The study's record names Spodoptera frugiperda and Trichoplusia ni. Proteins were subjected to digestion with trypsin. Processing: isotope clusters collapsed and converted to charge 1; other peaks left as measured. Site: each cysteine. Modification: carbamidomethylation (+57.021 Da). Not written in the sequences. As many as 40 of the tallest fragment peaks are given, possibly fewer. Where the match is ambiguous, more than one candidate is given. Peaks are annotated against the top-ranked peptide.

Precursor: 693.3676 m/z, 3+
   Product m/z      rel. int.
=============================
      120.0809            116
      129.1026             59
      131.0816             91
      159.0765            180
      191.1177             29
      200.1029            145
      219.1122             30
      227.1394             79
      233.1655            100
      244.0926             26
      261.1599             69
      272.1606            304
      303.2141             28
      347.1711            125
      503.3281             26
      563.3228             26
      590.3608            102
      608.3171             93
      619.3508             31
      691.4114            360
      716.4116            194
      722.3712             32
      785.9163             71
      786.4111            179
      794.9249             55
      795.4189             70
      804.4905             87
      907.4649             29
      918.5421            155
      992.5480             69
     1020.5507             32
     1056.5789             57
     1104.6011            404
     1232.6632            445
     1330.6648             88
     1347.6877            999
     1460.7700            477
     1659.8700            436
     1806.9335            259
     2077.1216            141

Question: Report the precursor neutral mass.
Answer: 2077.081 Da. Working: subtract the proton mass 1.00728 from the m/z, then multiply by 3.

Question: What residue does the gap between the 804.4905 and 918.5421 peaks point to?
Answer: The distance between the peaks is 114.0516, which fits the residue mass of asparagine (N), 114.0429.

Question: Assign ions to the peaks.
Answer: y2 +RK = 303.2141; y4 +SL = 503.3281; y5 +S = 590.3608; y6 +T = 691.4114; y7 +I = 804.4905; y8 +N = 918.5421; y10 +GE = 1104.6011; y11 +Q = 1232.6632; y14++ +EIN = 794.9249; y15 +A = 1659.8700; y16 +F = 1806.9335; b2 +SA = 159.0765; b3 +L = 272.1606; y1-H2O = 129.1026; y11-NH3++ = 608.3171; y14-H2O++ = 785.9163; y14-NH3++ = 786.4111; a2 = 131.0816; internal FA-CO = 191.1177; internal FA = 219.1122; internal LF-CO = 233.1655; internal EN = 244.0926; internal LF = 261.1599; imm. F = 120.0809

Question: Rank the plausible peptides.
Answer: SALFAEINQGENITSSLRK, probability 99%

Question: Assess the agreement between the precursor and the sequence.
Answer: Error in ppm: +0.3 (calculated m/z 693.3674).

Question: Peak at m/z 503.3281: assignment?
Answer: mz=503.3281; ion=y4; description=the last 4 residues (SLRK), charge 1+

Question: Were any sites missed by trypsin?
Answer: It contains 1, located after R18.

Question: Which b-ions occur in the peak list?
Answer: b2 and b3.